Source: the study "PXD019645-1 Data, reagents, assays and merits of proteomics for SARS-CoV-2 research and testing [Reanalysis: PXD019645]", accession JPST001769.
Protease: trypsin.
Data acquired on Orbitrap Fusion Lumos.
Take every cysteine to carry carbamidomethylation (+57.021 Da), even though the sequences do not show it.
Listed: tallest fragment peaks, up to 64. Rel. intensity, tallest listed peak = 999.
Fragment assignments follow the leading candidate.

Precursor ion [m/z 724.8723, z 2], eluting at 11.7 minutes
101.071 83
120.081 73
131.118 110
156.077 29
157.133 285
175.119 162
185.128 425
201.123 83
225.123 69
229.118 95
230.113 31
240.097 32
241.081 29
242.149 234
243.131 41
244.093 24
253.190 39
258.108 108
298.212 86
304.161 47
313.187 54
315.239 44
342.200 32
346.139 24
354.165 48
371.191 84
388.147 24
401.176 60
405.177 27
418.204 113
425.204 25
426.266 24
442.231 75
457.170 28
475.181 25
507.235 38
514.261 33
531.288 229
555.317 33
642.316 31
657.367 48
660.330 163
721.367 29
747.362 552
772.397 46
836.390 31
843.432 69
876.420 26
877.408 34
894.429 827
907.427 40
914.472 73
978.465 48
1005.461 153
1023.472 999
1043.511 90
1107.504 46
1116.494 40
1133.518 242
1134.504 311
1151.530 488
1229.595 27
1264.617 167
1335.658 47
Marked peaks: 175.119 = y1+ +R, 304.161 = y2+ +E, 418.204 = y3+ +N, 531.288 = y4+ +L, 660.330 = y5+ +E, 747.362 = y6+ +S, 894.429 = y7+ +F, 1023.472 = y8+ +E, 1151.530 = y9+ +Q, 1264.617 = y10+ +L, 1335.658 = y11+ +A, 185.128 = b2+ +LA, 298.212 = b3+ +L, 426.266 = b4+ +Q, 555.317 = b5+ +E, 401.176 = y3-NH3+, 514.261 = y4-NH3+, 642.316 = y5-H2O+, 876.420 = y7-H2O+, 877.408 = y7-NH3+, 1005.461 = y8-H2O+, 1133.518 = y9-H2O+, 1134.504 = y9-NH3+, 157.133 = a2+, 225.123 = EL-H2O internal, 230.113 = QE-CO internal, 240.097 = QE-H2O internal, 242.149 = LQ internal, 243.131 = EL internal, 244.093 = NE internal, 258.108 = QE internal, 313.187 = ALQ internal, 371.191 = LQE internal, 405.177 = QEF internal, 442.231 = ALQE internal, 101.071 = immonium Q, 120.081 = immonium F
Top hit: LALQEFSELNER [secure]
PTMs: none | Elemental formula: C63H101N17O22 | Precursor error: -0.5 ppm | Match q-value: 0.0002